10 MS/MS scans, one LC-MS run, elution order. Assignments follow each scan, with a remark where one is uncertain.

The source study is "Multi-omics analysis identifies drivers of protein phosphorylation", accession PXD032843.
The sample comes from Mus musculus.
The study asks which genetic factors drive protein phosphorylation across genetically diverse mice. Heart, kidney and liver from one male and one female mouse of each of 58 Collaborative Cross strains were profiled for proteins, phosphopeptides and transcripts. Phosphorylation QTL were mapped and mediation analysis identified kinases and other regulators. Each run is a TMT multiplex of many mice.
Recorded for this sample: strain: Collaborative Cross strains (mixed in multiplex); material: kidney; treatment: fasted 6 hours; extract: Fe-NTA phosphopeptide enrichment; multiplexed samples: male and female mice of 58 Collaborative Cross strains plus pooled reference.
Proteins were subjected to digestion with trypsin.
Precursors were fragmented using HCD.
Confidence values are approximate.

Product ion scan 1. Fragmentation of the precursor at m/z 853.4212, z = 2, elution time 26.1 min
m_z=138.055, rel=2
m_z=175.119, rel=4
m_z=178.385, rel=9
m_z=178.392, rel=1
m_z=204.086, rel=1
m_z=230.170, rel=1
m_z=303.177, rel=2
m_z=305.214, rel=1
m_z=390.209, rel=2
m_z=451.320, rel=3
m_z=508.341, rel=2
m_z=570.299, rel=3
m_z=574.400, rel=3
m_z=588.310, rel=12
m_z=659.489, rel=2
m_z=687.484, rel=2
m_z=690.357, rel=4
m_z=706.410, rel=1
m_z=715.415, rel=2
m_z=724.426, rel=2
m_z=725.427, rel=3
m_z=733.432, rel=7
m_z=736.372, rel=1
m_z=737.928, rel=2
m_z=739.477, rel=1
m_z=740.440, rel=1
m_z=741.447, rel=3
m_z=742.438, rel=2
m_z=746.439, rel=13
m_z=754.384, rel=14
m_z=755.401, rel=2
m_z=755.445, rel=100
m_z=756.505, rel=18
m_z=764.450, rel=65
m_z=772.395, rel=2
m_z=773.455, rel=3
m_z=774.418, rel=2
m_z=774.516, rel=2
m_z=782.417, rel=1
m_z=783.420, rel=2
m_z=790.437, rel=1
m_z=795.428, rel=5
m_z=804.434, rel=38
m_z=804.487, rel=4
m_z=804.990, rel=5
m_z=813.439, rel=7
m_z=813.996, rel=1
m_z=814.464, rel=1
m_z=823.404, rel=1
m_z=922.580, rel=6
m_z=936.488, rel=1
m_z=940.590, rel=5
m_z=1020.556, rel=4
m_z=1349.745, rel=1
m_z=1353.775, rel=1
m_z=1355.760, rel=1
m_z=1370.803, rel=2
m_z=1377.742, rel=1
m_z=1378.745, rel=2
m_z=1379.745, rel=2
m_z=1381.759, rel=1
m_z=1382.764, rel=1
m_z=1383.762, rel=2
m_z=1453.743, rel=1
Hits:
* [TMTpro]-LRLS[Phospho]PS[Phospho]PTSQR (good)
Error: -0.4 ppm | Source protein: Prelamin-A/C (Lmna, P48678)
Fragment ions:
m/z 804.434: prec-H3PO4++
m/z 756.505: b4-H3PO4
m/z 754.384: y7-H3PO4
m/z 588.310: y5
m/z 175.119: y1
m/z 1020.556: b6-H3PO4
m/z 574.400: b2
m/z 570.299: y5-H2O
m/z 390.209: y3
m/z 303.177: y2
m/z 687.484: b3
m/z 659.489: a3
m/z 305.214: whole tag

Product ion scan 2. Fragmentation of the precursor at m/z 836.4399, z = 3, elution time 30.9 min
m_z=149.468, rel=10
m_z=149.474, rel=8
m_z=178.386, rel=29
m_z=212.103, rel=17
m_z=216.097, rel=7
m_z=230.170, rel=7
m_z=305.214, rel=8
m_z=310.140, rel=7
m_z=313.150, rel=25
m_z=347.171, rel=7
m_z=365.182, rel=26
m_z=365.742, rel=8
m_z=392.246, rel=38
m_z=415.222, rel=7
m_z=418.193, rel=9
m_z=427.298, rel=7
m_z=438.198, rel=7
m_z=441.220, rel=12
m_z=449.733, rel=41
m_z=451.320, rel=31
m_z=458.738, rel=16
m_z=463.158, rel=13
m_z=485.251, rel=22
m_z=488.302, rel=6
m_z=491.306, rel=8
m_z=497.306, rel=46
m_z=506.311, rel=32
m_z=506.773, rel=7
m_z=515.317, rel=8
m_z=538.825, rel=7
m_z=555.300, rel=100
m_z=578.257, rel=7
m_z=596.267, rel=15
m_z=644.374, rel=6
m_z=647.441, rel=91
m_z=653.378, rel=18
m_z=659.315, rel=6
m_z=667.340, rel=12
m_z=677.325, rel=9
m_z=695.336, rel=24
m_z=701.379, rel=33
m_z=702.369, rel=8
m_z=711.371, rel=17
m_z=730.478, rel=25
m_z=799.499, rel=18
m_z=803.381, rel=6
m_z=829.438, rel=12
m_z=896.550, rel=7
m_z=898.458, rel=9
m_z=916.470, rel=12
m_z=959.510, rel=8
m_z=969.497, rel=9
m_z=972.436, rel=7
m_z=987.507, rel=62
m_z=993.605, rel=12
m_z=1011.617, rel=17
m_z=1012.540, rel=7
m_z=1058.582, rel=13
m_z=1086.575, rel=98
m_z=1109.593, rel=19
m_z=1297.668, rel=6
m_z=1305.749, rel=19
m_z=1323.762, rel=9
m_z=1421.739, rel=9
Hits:
* [TMTpro]-SPPDQSAVPNTPPST[Phospho]PVK[TMTpro] (firm)
Error: +0.5 ppm | Source protein: Alpha-adducin (Add1, Q9QYC0)
Fragment ions:
m/z 555.300: y7++
m/z 1086.575: b8
m/z 647.441: y3
m/z 987.507: b7
m/z 449.733: y5-NH3++
m/z 392.246: b1
m/z 701.379: b4
m/z 506.311: y7-H3PO4++
m/z 451.320: y1
m/z 730.478: y4-H3PO4
m/z 313.150: int. PNT
m/z 1109.593: y7
m/z 711.371: y10++
m/z 1011.617: y7-H3PO4
m/z 212.103: int. PN
m/z 596.267: int. PPDQSA
m/z 1058.582: a8
m/z 463.158: int. PPST[Phospho]
m/z 916.470: b6
m/z 829.438: b5
m/z 969.497: b7-H2O
m/z 1421.739: y10
m/z 1323.762: y10-H3PO4
m/z 898.458: b6-H2O
m/z 702.369: y10-H2O++
m/z 305.214: whole tag
m/z 959.510: a7
m/z 365.742: y4-H3PO4++
m/z 438.198: int. PPDQ
m/z 506.773: y6++
m/z 1012.540: y6
m/z 216.097: int. QS
m/z 310.140: int. PPD
m/z 1297.668: b10

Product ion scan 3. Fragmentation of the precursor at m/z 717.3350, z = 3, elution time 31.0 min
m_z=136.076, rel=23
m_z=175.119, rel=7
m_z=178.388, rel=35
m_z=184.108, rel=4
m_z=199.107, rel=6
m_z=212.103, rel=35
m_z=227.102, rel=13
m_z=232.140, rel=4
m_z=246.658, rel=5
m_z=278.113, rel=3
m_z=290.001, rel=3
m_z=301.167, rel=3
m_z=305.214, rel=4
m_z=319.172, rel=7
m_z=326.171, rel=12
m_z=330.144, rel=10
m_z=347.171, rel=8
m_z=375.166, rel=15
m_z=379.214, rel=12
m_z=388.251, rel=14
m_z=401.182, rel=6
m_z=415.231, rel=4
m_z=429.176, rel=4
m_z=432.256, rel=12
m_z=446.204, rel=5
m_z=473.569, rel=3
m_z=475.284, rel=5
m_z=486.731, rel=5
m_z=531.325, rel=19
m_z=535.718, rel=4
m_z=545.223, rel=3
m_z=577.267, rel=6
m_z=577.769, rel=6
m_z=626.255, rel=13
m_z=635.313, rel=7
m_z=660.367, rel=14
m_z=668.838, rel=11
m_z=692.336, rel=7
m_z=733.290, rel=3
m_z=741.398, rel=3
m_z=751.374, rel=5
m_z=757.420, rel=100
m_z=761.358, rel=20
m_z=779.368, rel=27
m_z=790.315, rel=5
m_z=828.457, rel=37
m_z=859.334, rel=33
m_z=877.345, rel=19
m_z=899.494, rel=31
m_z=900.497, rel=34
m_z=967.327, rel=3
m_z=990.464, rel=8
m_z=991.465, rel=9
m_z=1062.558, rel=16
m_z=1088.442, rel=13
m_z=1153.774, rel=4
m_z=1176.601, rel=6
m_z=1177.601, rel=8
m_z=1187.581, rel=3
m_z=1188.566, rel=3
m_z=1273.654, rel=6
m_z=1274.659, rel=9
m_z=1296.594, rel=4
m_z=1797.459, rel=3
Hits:
* [TMTpro]-T[Phospho]SC[Carbamidomethyl]GSPNYAAPEVISGR (fair)
* [TMTpro]-TS[Phospho]C[Carbamidomethyl]GSPNYAAPEVISGR (speculative)
The site of the modification is ambiguous.
Fragment ions (first sequence):
m/z 757.420: y7
m/z 828.457: y8
m/z 212.103: int. PN
m/z 900.497: y9 iso1
m/z 859.334: b5-H2O
m/z 899.494: y9
m/z 779.368: b5-H3PO4
m/z 136.076: immonium Y
m/z 877.345: b5
m/z 531.325: y5
m/z 1062.558: y10
m/z 375.166: int. PNY
m/z 660.367: y6
m/z 227.102: int. PE
m/z 1088.442: b7
m/z 432.256: y4
m/z 379.214: y7++
m/z 326.171: int. PEV
m/z 991.465: b7-H3PO4 iso1
m/z 1274.659: y12 iso1
m/z 1177.601: y11 iso1
m/z 990.464: b7-H3PO4
m/z 175.119: y1
m/z 319.172: y3
m/z 692.336: b4-H3PO4
m/z 635.313: b3-H3PO4
m/z 1176.601: y11
m/z 199.107: int. PE-CO
m/z 1273.654: y12
m/z 475.284: b2-H3PO4
m/z 790.315: b4
m/z 446.204: int. PNYA
m/z 184.108: int. PN-CO
m/z 305.214: whole tag
m/z 415.231: y4-NH3
m/z 232.140: y2
m/z 733.290: b3
m/z 301.167: y3-H2O
m/z 278.113: int. NY

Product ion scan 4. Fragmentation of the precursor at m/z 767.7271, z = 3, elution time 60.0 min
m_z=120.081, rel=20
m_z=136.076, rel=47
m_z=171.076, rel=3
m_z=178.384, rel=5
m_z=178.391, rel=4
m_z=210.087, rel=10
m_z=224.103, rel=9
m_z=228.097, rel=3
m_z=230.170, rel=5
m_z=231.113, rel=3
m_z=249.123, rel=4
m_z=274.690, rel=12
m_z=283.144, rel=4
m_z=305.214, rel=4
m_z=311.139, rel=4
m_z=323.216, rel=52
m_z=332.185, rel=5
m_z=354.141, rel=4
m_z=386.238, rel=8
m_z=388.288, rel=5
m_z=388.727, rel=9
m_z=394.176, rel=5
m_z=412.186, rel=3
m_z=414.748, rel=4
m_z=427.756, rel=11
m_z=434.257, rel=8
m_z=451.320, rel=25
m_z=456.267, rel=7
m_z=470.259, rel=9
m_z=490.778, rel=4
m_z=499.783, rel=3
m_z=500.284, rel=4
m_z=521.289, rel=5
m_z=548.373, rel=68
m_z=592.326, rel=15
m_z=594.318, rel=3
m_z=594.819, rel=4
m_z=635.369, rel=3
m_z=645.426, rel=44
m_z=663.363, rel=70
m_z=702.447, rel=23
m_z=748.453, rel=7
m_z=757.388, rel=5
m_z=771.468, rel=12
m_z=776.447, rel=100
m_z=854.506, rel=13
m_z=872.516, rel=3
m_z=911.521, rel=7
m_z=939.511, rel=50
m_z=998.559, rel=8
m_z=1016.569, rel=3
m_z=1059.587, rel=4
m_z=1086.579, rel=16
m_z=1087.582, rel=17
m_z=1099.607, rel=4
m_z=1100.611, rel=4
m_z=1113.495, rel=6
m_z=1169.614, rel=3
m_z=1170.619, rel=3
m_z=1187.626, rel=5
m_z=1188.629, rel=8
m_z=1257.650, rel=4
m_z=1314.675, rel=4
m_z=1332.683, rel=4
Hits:
* [TMTpro]-ESAAIYFTSGTS[Phospho]GPPK[TMTpro] (good)
Error: +0.3 ppm | Source protein: Acyl-coenzyme A synthetase ACSM2, mitochondrial (Acsm2, Q8K0L3)
Fragment ions:
m/z 776.447: b5
m/z 663.363: b4
m/z 548.373: y2
m/z 323.216: y3++
m/z 939.511: b6
m/z 136.076: immonium Y
m/z 645.426: y3
m/z 451.320: y1
m/z 702.447: y4
m/z 120.081: immonium F
m/z 1087.582: b7 iso1
m/z 1086.579: b7
m/z 592.326: b3
m/z 771.468: y5-H3PO4
m/z 274.690: y2++
m/z 386.238: y5-H3PO4++
m/z 434.257: b1
m/z 748.453: a5
m/z 911.521: a6
m/z 394.176: int. YFT-H2O
m/z 1187.626: b8
m/z 521.289: b2
m/z 305.214: whole tag
m/z 283.144: int. YF-CO
m/z 311.139: int. YF
m/z 249.123: int. FT
m/z 1016.569: y8-H3PO4
m/z 412.186: int. YFT
m/z 1170.619: b8-H2O iso1
m/z 872.516: y6-H3PO4
m/z 231.113: int. FT-H2O
m/z 635.369: a4
m/z 1169.614: b8-H2O

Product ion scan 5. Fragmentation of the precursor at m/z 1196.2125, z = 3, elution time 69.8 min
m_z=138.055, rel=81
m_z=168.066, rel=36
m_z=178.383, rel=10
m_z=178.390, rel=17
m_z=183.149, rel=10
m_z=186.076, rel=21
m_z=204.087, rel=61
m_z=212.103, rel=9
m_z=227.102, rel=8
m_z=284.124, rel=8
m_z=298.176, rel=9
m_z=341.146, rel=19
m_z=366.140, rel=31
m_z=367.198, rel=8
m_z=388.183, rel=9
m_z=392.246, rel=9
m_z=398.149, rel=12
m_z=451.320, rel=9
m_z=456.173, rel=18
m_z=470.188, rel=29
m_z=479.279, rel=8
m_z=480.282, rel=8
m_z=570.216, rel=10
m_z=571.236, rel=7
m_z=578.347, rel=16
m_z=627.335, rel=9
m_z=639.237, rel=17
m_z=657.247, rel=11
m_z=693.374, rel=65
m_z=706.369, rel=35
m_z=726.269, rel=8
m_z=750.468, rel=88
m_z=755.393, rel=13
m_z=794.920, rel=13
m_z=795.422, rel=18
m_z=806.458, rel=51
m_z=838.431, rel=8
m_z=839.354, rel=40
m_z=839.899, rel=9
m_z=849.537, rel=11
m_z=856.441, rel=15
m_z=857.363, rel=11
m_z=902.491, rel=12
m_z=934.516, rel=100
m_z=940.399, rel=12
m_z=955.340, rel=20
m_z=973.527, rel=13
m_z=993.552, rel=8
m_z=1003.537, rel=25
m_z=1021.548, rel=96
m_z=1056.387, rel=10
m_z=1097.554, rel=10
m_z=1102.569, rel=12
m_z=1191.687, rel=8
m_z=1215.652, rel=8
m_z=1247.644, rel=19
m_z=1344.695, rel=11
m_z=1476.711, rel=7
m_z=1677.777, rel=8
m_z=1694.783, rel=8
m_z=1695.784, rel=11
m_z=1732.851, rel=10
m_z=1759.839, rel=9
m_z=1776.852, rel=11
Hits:
* [TMTpro]-SSVDIQSPEGGDNSVPLSSIEQTPNEES[Phospho]SNV (tentative)
* [TMTpro]-SSVDIQSPEGGDNSVPLSSIEQTPNEESS[Phospho]NV (speculative)
The site of the modification is ambiguous.
Source protein: Glycophorin-A (Gypa, P14220)
Fragment ions (first sequence):
m/z 934.516: b6
m/z 1021.548: b7
m/z 693.374: b4
m/z 806.458: b5
m/z 470.188: int. PNEE
m/z 1003.537: b7-H2O
m/z 955.340: y8
m/z 1247.644: b9
m/z 341.146: int. PNE
m/z 456.173: int. PEGGD
m/z 578.347: b3
m/z 1776.852: b15
m/z 857.363: y8-H3PO4
m/z 570.216: int. PEGGDN
m/z 1056.387: y9
m/z 627.335: int. PLSSIE
m/z 298.176: int. PLS
m/z 388.183: y4-H3PO4
m/z 1759.839: b15-NH3
m/z 392.246: b1
m/z 284.124: int. PEG
m/z 1677.777: b14
m/z 993.552: a7
m/z 479.279: b2
m/z 1476.711: b12

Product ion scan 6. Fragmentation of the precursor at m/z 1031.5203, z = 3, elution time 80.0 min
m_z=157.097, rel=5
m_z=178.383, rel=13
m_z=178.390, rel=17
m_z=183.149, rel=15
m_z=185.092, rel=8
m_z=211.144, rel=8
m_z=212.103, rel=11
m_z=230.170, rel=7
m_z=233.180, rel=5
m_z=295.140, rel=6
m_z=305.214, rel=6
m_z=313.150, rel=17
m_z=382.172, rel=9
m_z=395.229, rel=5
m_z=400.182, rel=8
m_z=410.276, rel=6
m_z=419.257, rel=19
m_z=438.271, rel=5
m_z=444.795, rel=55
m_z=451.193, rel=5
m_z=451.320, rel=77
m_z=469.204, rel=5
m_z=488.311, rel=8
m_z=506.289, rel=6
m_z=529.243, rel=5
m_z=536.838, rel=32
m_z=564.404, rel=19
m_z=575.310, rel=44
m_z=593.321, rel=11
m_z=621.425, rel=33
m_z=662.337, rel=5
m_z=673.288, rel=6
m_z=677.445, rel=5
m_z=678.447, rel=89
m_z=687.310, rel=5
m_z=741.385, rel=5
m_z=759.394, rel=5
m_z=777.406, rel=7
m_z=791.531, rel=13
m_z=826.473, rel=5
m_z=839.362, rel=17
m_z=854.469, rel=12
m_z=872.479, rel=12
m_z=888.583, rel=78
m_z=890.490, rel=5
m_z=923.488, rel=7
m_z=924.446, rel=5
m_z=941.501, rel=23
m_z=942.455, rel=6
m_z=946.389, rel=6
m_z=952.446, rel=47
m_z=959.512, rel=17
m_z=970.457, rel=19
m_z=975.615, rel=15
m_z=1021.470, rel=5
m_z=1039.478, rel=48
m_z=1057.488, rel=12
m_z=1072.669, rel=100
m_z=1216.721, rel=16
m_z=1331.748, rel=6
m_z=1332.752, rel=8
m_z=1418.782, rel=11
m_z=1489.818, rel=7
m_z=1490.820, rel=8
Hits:
* [TMTpro]-NSS[Phospho]PSISPNTSFASDGSPSPLGGIK[TMTpro] (good)
Error: +1.0 ppm | Source protein: 5'-3' exoribonuclease 2 (Xrn2, Q9DBR1)
Fragment ions:
m/z 1072.669: y8
m/z 678.447: y4
m/z 888.583: y6
m/z 451.320: y1
m/z 444.795: y6++
m/z 1039.478: b7-H2O
m/z 952.446: b6-H2O
m/z 575.310: b3-H3PO4
m/z 621.425: y3
m/z 536.838: y8++
m/z 970.457: b6
m/z 419.257: b1
m/z 564.404: y2
m/z 839.362: b5-H2O
m/z 959.512: b7-H3PO4
m/z 313.150: int. PNT
m/z 1216.721: y10
m/z 975.615: y7
m/z 183.149: int. PL-CO
m/z 791.531: y5
m/z 1057.488: b7
m/z 872.479: b6-H3PO4
m/z 1418.782: y12
m/z 212.103: int. PN
m/z 400.182: int. SPNT
m/z 185.092: int. PS
m/z 488.311: y7++
m/z 1490.820: y13 iso1
m/z 211.144: int. PL
m/z 1332.752: y11 iso1
m/z 1489.818: y13
m/z 1331.748: y11
m/z 942.455: a6
m/z 673.288: b3
m/z 506.289: b2
m/z 295.140: int. PNT-H2O
m/z 305.214: whole tag
m/z 395.229: int. PSPL
m/z 157.097: int. PS-CO
m/z 438.271: int. PLGGI
m/z 759.394: b5-H3PO4

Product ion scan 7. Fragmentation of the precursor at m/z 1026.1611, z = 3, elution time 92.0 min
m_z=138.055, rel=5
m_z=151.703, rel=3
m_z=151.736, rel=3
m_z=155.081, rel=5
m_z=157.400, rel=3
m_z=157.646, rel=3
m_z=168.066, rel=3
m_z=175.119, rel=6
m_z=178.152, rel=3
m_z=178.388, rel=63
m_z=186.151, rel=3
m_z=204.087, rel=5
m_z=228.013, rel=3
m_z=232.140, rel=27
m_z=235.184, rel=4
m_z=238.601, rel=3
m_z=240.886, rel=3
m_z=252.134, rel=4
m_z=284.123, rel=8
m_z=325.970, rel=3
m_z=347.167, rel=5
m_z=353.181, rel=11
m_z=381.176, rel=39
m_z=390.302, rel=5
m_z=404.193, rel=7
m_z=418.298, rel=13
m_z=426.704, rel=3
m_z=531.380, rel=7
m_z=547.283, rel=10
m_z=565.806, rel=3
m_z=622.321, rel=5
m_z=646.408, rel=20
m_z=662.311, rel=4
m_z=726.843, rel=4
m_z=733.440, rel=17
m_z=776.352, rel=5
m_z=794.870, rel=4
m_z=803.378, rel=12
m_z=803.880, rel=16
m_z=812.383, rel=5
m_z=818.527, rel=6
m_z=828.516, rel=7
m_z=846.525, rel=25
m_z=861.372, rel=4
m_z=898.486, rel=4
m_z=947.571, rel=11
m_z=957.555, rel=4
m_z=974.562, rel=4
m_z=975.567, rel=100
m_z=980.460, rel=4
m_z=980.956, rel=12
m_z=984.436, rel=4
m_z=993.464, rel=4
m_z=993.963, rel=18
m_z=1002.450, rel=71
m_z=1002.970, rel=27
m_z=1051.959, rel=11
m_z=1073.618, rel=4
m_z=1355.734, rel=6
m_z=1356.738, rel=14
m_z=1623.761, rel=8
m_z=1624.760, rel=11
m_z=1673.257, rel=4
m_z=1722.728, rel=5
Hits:
* [TMTpro]-LLDSLEPPGEPGPSTS[Phospho]IPENDTVDGR (tentative)
* [TMTpro]-LLDSLEPPGEPGPS[Phospho]TSIPENDTVDGR (speculative)
* [TMTpro]-LLDSLEPPGEPGPST[Phospho]SIPENDTVDGR (speculative)
The site of the modification is ambiguous.
Source protein: TFG protein (Tfg, Q9Z1A1)
Fragment ions (first sequence):
m/z 975.567: b6
m/z 1002.450: y9
m/z 381.176: int. EPPG
m/z 232.140: y2
m/z 846.525: b5
m/z 646.408: b3
m/z 733.440: b4
m/z 418.298: b1
m/z 947.571: a6
m/z 1624.760: y16-H3PO4 iso1
m/z 547.283: y5
m/z 1623.761: y16-H3PO4
m/z 284.123: int. PGE
m/z 828.516: b5-H2O
m/z 531.380: b2
m/z 818.527: a5
m/z 175.119: y1
m/z 1355.734: b10
m/z 347.167: y3
m/z 812.383: y16-H3PO4++
m/z 390.302: a1
m/z 776.352: y7
m/z 155.081: int. PG
m/z 861.372: y16++
m/z 984.436: y9-H2O
m/z 662.311: y6
m/z 957.555: b6-H2O
m/z 252.134: int. PPG

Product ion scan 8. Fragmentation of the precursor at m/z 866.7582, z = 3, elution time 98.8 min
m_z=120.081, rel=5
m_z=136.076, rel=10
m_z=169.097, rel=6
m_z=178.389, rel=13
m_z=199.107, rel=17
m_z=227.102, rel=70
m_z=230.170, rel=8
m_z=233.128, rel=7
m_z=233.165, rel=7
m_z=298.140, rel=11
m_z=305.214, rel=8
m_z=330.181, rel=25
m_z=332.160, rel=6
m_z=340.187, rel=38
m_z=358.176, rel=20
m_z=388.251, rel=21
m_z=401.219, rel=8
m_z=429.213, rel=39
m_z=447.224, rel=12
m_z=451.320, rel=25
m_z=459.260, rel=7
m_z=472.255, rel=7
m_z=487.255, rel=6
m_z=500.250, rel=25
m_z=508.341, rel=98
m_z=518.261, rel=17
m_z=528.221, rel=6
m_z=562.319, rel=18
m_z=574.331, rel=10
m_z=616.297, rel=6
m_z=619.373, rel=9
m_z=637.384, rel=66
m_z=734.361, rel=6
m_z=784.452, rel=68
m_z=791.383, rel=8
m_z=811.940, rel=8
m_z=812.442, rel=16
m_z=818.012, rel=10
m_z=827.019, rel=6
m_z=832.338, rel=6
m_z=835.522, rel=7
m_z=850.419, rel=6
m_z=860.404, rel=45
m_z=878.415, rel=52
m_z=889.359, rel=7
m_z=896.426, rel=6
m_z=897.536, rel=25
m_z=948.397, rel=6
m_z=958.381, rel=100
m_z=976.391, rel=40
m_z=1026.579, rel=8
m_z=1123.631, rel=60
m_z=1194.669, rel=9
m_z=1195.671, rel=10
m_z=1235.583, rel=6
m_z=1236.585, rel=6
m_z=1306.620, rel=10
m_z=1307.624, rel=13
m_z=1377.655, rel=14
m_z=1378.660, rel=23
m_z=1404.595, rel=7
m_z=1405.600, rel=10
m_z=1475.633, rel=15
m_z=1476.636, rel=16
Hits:
* [TMTpro]-T[Phospho]WC[Carbamidomethyl]GSPPYAAPELFEGK[TMTpro] (firm)
Error: +0.2 ppm | Source protein: Serine/threonine-protein kinase SIK3 (Sik3, Q6P4S6)
Fragment ions:
m/z 958.381: b5-H2O
m/z 508.341: y2
m/z 227.102: int. PE
m/z 784.452: y4
m/z 637.384: y3
m/z 1123.631: y7
m/z 878.415: b5-H3PO4
m/z 976.391: b5
m/z 429.213: int. PPYA
m/z 340.187: int. PEL
m/z 897.536: y5
m/z 451.320: y1
m/z 500.250: int. PPYAA
m/z 1378.660: b10-H3PO4 iso1
m/z 358.176: int. PPY
m/z 562.319: y7++
m/z 199.107: int. PE-CO
m/z 1476.636: b10 iso1
m/z 812.442: y12++ iso1
m/z 1475.633: b10
m/z 1377.655: b10-H3PO4
m/z 1307.624: b9-H3PO4 iso1
m/z 447.224: int. LFEG
m/z 298.140: int. APE
m/z 1195.671: y8 iso1
m/z 574.331: b2-H3PO4
m/z 1306.620: b9-H3PO4
m/z 1405.600: b9 iso1
m/z 136.076: immonium Y
m/z 1194.669: y8
m/z 619.373: y3-H2O
m/z 811.940: y12++
m/z 305.214: whole tag
m/z 1026.579: y6
m/z 791.383: b4-H3PO4
m/z 1404.595: b9
m/z 889.359: b4
m/z 1236.585: b8-H3PO4 iso1
m/z 169.097: int. AP
m/z 948.397: a5
m/z 832.338: b3
m/z 734.361: b3-H3PO4
m/z 487.255: int. PELF
m/z 332.160: int. PYA
m/z 1235.583: b8-H3PO4
m/z 616.297: int. PELFE
m/z 120.081: immonium F

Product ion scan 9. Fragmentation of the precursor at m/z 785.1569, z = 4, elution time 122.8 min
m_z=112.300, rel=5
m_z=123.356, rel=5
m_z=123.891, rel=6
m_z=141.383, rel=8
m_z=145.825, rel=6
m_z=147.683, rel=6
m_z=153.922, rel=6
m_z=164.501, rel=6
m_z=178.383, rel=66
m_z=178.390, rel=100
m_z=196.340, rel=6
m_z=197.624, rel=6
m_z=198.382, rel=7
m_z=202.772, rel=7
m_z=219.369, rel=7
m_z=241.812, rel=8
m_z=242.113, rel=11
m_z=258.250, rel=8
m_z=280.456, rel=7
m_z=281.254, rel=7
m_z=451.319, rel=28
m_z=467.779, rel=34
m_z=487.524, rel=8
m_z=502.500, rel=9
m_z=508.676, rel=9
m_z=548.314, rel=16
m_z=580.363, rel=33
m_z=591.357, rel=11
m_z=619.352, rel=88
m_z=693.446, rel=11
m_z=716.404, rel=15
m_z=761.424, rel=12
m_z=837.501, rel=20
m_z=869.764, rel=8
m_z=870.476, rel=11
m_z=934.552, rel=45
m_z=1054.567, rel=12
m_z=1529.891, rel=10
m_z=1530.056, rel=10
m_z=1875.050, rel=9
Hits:
* [TMTpro]-GWAPPGPSPS[Phospho]SGALDLLDTPSGLEK[TMTpro] (speculative)
* [TMTpro]-GWAPPGPSPSS[Phospho]GALDLLDTPSGLEK[TMTpro] (speculative)
* [TMTpro]-GWAPPGPSPSSGALDLLDT[Phospho]PSGLEK[TMTpro] (speculative)
* [TMTpro]-GWAPPGPS[Phospho]PSSGALDLLDTPSGLEK[TMTpro] (speculative)
The site of the modification is ambiguous.
Source protein: Zinc finger MYM-type protein 3 (Zmym3, Q9JLM4)
Fragment ions (first sequence):
m/z 619.352: b3
m/z 934.552: y6
m/z 467.779: y6++
m/z 580.363: y2
m/z 451.319: y1
m/z 837.501: y5
m/z 548.314: b2
m/z 716.404: b4
m/z 1054.567: b8
m/z 242.113: int. GPS
m/z 870.476: b6
m/z 591.357: a3
m/z 693.446: y3

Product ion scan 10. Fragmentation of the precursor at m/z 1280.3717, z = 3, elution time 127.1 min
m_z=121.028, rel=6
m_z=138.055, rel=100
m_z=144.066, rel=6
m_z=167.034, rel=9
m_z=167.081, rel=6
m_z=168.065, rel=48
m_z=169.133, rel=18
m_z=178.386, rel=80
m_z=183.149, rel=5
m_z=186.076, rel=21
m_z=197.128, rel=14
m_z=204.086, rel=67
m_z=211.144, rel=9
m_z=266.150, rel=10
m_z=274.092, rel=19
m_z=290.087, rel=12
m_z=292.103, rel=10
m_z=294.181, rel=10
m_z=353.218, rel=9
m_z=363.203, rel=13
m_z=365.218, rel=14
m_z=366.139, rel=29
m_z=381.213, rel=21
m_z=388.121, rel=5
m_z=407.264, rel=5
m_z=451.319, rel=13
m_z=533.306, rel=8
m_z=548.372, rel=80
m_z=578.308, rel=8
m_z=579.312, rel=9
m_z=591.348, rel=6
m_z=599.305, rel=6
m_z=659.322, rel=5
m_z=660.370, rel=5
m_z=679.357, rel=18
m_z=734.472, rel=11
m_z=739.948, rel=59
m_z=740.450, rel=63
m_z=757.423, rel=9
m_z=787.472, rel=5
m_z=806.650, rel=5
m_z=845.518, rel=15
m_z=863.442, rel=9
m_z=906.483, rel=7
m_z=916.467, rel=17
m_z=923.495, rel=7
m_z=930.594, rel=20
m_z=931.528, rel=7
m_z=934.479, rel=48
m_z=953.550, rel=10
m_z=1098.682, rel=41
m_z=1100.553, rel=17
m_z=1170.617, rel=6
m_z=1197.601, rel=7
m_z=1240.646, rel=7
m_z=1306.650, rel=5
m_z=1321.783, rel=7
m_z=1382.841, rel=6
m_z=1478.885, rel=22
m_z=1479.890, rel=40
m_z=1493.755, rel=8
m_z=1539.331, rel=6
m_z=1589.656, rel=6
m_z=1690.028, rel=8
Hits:
* [TMTpro]-SADTPSAPS[Phospho]PPPTPAPVPVPLPPSVPAPVSVPK[TMTpro] (good)
Error: +3.0 ppm | Source protein: Epidermal growth factor receptor kinase substrate 8 (Eps8, Q08509)
Fragment ions:
m/z 548.372: y2
m/z 740.450: y12++ iso1
m/z 739.948: y12++
m/z 934.479: b7
m/z 1098.682: y8
m/z 1479.890: y12 iso1
m/z 1478.885: y12
m/z 381.213: int. PPSV
m/z 930.594: y6
m/z 679.357: b4
m/z 916.467: b7-H2O
m/z 1100.553: b9-H3PO4
m/z 365.218: int. PAPV
m/z 451.319: y1
m/z 734.472: y4
m/z 266.150: int. PAP
m/z 294.181: int. PVP
m/z 863.442: b6
m/z 578.308: b3
m/z 1197.601: b10-H3PO4
m/z 906.483: a7
m/z 591.348: int. PLPPSV
m/z 407.264: int. PVPL